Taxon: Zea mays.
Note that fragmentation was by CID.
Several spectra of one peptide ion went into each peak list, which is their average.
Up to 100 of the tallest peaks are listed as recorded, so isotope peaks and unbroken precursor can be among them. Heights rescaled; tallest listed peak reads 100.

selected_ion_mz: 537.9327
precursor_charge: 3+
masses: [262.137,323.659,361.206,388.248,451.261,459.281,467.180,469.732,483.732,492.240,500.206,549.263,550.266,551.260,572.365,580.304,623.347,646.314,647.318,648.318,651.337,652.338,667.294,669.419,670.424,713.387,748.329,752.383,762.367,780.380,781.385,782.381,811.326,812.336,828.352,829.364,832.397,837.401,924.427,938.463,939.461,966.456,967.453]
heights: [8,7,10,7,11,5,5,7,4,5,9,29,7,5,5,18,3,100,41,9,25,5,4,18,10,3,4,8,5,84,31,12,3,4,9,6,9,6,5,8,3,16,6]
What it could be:
#1 SLLHEAEWPGMVDK (prob. 99%)
Modified residues: none; Calculated monoisotopic mass: 1610.7763 Da; Matched intensity: 83%; Residues the ladder does not order: S1-H4, D13-K14
Identified fragments: y2 at 262.137; y3 at 361.206; y4 at 492.240; y5 at 549.263; y6 at 646.314; y6^2 at 323.659; y7 at 832.397; b4 at 451.261; b5 at 580.304; b6 at 651.337; b7 at 780.380; b8 at 966.456; b8^2 at 483.732; b7-H2O at 762.367; a6 at 623.347; a7 at 752.383; a8 at 938.463; internal HEAE at 467.180; internal PGMVD at 500.206; y5 isotope at 550.266; y5 2nd isotope at 551.260; y6 isotope at 647.318; y6 2nd isotope at 648.318; b6 isotope at 652.338; b7 isotope at 781.385; b7 2nd isotope at 782.381; a8 isotope at 939.461; b8 isotope at 967.453